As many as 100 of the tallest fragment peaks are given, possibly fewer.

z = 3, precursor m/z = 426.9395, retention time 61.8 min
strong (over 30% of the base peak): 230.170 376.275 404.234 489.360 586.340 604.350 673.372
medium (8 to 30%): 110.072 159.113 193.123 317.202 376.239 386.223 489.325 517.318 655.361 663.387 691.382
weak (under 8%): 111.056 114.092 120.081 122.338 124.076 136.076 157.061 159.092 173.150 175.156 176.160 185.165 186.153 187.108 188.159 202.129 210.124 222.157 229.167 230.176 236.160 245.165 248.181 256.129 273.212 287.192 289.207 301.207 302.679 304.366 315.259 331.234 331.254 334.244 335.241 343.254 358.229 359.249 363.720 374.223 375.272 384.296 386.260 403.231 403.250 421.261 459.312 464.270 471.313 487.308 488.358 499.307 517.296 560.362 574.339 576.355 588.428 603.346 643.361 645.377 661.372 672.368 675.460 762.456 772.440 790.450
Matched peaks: 376.275 y(1)+ +K[TMT6plex], 489.360 y(2)+ +L, 588.428 y(3)+ +V, 675.460 y(4)+ +S, 317.202 b(1)+ +[TMT6plex]-S, 404.234 b(2)+ +S, 517.318 b(3)+ +I, 604.350 b(4)+ +S, 691.382 b(5)+ +S, 790.450 b(6)+ +V, 359.249 y(1)-NH3+, 386.223 b(2)-H2O+, 499.307 b(3)-H2O+, 586.340 b(4)-H2O+, 673.372 b(5)-H2O+, 772.440 b(6)-H2O+, 289.207 a(1)+, 376.239 a(2)+, 489.325 a(3)+, 576.355 a(4)+, 663.387 a(5)+, 762.456 a(6)+, 421.261 precursor-NH3+++, 159.113 internal-SV-CO, 187.108 internal-SV, 230.170 tag ion
Ranked matches:
#1 [TMT6plex]-SSISSVLK[TMT6plex] | 99%
PTMs: a TMT 6/10/11-plex tag on the N-terminus and a TMT 6/10/11-plex tag on K8
Formula: C51[13C]8H105N11[15N]2O17
Error: +0.5 ppm
Bonds covered: 7 of 7
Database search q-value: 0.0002
Order not fixed by the main ion series: none

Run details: The analysed material came from Homo sapiens. Sample details: run type: fraction series; material: cells; fraction: 6. Enzymatic digestion was performed using trypsin. MS2 spectra: HCD, acquired on Q Exactive HF.